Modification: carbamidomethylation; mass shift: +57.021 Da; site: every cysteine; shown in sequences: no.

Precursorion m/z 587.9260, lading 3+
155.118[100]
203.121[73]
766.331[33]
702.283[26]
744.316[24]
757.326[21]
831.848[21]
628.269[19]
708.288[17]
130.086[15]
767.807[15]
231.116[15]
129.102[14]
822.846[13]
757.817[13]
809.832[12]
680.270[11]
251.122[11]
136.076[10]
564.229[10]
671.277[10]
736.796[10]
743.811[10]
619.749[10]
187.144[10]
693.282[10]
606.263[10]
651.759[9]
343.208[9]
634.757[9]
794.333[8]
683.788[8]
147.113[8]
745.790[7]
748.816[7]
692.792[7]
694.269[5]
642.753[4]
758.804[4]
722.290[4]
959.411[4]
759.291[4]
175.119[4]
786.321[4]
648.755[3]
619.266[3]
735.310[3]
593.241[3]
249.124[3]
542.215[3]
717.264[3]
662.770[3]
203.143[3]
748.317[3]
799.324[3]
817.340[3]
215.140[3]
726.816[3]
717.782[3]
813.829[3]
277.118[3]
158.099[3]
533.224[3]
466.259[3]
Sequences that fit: {"VMFEGFSNFQAFATK with a calcium ion in place of two protons (+37.947 Da); the site is not settled": 0.40}
Peak labels: 147.113 [y_1]; 466.259 [y_4]; 692.792 [y_12^2]; 766.331 [y_13^2]; 831.848 [y_14^2]; 231.116 [b_2]; 129.102 [y_1-18]; 130.086 [y_1-17]; 683.788 [y_12-18^2]; 757.326 [y_13-18^2]; 757.817 [y_13-17^2]; 822.846 [y_14-18^2]; 203.121 [a_2]

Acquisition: The sample under study is from Streptococcus mutans serotype C. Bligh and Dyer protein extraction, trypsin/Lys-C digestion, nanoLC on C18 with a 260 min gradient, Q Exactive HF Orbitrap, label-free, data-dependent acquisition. Sample details: material: cytoplasmic membrane; medium: Terleckyj defined medium; genotype: srtA deletion. The protein sample was treated with trypsin for digestion. For these measurements the instrument was Q Exactive HF.